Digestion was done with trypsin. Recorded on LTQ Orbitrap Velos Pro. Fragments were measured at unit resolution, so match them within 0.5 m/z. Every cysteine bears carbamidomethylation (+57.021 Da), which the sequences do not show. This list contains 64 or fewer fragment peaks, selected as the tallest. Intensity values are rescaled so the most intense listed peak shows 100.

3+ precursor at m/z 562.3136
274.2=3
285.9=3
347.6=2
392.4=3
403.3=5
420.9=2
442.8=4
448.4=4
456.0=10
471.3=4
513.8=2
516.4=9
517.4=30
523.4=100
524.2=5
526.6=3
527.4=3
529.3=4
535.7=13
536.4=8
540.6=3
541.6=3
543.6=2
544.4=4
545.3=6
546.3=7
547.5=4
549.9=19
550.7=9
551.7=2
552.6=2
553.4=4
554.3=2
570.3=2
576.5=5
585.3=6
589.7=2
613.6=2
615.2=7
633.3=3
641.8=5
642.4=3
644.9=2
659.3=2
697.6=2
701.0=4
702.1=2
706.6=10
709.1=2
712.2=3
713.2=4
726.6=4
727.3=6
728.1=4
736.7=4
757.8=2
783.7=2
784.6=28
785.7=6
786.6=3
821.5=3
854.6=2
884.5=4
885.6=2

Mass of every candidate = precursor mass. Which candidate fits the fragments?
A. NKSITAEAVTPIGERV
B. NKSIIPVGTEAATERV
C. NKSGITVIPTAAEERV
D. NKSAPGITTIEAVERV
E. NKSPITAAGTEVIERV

The answer is NKSPITAAGTEVIERV, option E. In terms of matched b and y ions, the counts are 12 for A, 9 for B, 8 for C, 8 for D and 16 for E.

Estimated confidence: almost certain
What each peak is: 274.2: y2, 403.3: y3, 516.4: y4, 517.4: b15-H2O^3, 535.7: b11^2, 706.6: b14^2, 784.6: b15^2